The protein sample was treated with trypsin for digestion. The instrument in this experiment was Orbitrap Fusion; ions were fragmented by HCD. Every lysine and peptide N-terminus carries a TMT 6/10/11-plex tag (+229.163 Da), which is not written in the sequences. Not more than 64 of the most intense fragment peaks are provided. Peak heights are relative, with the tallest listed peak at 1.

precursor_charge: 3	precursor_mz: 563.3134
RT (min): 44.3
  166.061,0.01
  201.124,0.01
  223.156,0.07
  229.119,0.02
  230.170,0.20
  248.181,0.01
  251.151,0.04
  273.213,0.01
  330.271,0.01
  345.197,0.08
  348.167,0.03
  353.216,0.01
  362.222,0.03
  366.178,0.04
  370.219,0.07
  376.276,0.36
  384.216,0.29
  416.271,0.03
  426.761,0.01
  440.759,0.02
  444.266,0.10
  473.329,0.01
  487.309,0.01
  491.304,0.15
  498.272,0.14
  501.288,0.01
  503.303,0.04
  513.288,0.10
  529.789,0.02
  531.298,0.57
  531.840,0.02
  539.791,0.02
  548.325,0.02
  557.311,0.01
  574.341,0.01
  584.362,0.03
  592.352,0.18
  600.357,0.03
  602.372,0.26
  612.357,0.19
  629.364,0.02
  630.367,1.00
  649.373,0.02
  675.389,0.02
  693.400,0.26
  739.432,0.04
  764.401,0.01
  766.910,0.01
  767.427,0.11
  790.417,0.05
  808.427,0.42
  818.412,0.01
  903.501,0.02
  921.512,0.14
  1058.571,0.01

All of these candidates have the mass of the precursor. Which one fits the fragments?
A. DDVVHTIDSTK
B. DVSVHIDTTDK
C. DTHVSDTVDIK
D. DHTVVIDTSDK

Choice B (DVSVHIDTTDK). Matched b and y ion counts: 2 for A, 16 for B, 2 for C and 3 for D.

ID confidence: very high, 99%
Identified fragments:
376.276: y1
491.304: y2
592.352: y3
693.400: y4
808.427: y5
921.512: y6
1058.571: y7
529.789: y7^2+
345.197: b1
444.266: b2
531.298: b3
630.367: b4
767.427: b5
384.216: b5^2+
440.759: b6^2+
498.272: b7^2+
574.341: y3-H2O
675.389: y4-H2O
790.417: y5-H2O
903.501: y6-H2O
513.288: b3-H2O
612.357: b4-H2O
539.791: b8-H2O^2+
416.271: a2
503.303: a3
602.372: a4
739.432: a5
557.311: prec-H2O^3+
201.124: internal-ID-CO
223.156: internal-HI-CO
229.119: internal-ID
251.151: internal-HI
366.178: internal-HID
230.170: tag ion